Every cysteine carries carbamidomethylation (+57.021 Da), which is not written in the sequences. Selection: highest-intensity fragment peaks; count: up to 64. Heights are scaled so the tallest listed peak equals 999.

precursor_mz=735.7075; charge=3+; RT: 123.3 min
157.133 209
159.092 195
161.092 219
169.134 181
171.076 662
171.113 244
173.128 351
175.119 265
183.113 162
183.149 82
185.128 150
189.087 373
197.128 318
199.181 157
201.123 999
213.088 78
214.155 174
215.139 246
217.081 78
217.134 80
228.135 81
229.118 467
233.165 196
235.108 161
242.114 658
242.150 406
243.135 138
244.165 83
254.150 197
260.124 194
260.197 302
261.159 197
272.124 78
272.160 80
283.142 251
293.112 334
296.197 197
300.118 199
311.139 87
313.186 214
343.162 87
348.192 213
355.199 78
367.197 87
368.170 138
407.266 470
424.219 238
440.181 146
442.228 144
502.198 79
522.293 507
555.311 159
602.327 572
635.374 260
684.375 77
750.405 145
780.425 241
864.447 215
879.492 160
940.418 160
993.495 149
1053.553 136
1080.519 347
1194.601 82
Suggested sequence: STAISLFYELSENDLN[Deamidated]FIK
How sure: 0.99
PTMs: deamidation on N16
Molecular formula: C101H153N21O34
Precursor mass error: +5.3 ppm
Share of listed intensity explained: 41%
Backbone bonds with an ion: 10 of 18
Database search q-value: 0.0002
Protein match: Elongation factor 2 (EEF2, P13639)
Position in protein: 72-90
Species: Homo sapiens
Observed mass: 2204.101 Da
Order taken from the database: S1-T2, I4-L10, I18-K19
Fragment assignments:
| m/z | ion |
|---|---|
| 260.197 | y2 |
| 407.266 | y3 |
| 522.293 | y4 |
| 635.374 | y5 |
| 750.405 | y6 |
| 864.447 | y7 |
| 993.495 | y8 |
| 1080.519 | y9 |
| 189.087 | b2 |
| 260.124 | b3 |
| 367.197 | y6-NH3^2 |
| 424.219 | y7-NH3^2 |
| 171.076 | b2-H2O |
| 242.114 | b3-H2O |
| 355.199 | b4-H2O |
| 442.228 | b5-H2O |
| 555.311 | b6-H2O |
| 1194.601 | b11-H2O |
| 161.092 | a2 |
| 254.150 | AIS-H2O internal |
| 272.160 | AIS internal |
| 343.162 | NDL internal |
| 348.192 | SLF internal |
| 440.181 | FYE internal |

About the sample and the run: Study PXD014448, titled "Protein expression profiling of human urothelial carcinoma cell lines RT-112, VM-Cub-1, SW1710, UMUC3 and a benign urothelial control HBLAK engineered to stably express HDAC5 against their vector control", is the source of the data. Species sampled: Homo sapiens. The proteins were cleaved with trypsin. For these measurements the instrument was Q Exactive and fragmentation was done by HCD.